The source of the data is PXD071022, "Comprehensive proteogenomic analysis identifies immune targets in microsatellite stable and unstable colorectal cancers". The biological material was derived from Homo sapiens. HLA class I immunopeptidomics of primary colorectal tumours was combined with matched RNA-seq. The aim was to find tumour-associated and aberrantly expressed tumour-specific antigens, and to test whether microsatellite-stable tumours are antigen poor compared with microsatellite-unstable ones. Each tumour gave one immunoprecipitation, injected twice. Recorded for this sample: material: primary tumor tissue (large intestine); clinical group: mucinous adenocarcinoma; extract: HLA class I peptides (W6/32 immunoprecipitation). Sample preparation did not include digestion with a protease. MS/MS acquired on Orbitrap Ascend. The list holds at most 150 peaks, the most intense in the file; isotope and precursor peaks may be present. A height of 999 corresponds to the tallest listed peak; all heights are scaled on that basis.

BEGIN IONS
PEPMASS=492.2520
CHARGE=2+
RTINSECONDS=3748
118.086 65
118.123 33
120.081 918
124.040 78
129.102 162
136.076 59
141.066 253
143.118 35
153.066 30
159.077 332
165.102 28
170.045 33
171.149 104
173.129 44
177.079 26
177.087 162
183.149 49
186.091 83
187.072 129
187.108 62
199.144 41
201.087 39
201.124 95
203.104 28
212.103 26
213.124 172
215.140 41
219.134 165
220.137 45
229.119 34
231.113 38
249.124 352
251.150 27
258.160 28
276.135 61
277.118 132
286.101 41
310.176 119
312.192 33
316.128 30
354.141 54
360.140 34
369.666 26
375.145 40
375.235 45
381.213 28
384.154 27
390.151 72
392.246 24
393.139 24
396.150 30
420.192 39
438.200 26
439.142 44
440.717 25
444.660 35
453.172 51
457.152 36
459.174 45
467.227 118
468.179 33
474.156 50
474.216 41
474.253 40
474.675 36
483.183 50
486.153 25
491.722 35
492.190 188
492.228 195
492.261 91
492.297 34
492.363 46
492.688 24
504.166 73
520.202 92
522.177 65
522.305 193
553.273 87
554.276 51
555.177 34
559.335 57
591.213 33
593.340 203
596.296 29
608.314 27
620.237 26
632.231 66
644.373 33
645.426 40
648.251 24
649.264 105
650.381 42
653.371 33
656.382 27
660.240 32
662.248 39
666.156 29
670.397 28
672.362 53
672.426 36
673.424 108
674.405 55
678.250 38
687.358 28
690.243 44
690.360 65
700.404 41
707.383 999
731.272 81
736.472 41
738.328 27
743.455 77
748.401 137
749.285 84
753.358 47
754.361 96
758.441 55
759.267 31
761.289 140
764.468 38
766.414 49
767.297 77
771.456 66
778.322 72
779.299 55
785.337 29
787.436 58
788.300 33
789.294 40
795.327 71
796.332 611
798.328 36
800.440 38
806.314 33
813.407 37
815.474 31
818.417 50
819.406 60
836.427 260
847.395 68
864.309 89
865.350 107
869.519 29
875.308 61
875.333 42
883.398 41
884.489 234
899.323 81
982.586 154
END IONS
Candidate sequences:
1. FENAFRTV 99%
Mods: none
Theoretical neutral mass: 982.4872 Da
Intensity explained: 30%
Backbone bonds with an ion: 7 of 7
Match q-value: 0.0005
Source protein: Fidgetin-like protein 1 (FIGNL1, Q6PIW4)
Taxon: Homo sapiens
Precursor neutral mass: 982.489 Da
Order not shown by the fragments: none
Marked peaks:
  118.086 y1
  219.134 y2
  375.235 y3
  522.305 y4
  593.340 y5
  707.383 y6
  836.427 y7
  277.118 b2
  201.124 y2-H2O
  690.360 y6-NH3
  818.417 y7-H2O
  819.406 y7-NH3
  249.124 a2
  120.081 Imm-F
  220.137 y2 iso1